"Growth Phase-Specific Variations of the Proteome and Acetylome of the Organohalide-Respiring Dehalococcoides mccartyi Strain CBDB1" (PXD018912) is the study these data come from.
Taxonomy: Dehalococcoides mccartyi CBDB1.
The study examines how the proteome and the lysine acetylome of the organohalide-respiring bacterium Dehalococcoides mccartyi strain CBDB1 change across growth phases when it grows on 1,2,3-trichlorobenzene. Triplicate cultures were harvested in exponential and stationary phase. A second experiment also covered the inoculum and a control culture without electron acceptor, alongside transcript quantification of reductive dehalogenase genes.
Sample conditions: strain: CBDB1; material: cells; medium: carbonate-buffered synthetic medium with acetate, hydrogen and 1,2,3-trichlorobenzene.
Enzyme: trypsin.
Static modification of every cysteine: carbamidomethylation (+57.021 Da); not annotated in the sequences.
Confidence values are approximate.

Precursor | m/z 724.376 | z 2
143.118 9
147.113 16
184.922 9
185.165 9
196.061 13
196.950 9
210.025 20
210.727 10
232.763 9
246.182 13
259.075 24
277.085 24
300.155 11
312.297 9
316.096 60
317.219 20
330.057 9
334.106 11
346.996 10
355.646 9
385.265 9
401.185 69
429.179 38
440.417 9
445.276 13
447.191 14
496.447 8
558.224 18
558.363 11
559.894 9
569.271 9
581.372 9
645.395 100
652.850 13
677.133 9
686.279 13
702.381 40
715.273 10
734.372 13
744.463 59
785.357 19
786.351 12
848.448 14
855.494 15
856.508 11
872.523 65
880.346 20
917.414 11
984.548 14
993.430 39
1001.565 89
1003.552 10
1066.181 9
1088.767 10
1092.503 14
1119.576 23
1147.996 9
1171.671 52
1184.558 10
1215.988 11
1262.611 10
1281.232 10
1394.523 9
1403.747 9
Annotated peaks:
147.113,y1
246.182,y2
317.219,y3
445.276,y4
558.363,y5
645.395,y6
744.463,y7
872.523,y8
1001.565,y9
1171.671,y11
277.085,b2
334.106,b3
447.191,b4
855.494,y8-NH3
259.075,b2-H2O
316.096,b3-H2O
429.179,b4-H2O
558.224,b5-H2O
686.279,b6-H2O
785.357,b7-H2O
1184.558,b11-H2O
300.155,int GLE
Ranking:
- EM[Oxidation]GLEQVSLQAVK, very high
Mods: oxidation on M2 | Formula: C61H106N16O22S | Explained intensity: 55% | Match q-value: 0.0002 | Protein: Anthranilate phosphoribosyltransferase (trpD, Q3ZZ15) | Position in protein: 253-265 | Order not shown by the fragments: E1-M2